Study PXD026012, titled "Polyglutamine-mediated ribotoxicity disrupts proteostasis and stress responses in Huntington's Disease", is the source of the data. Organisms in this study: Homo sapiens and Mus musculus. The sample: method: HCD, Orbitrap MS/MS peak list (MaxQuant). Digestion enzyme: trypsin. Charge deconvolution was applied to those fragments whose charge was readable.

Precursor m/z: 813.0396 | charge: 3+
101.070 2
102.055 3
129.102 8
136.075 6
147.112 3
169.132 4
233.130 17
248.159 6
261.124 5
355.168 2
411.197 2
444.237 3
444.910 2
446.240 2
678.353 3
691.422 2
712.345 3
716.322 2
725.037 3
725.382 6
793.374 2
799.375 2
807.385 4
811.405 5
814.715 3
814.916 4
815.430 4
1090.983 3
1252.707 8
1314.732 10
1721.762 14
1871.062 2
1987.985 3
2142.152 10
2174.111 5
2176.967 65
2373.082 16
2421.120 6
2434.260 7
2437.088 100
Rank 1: unknown
Observed mass: 2436.097 Da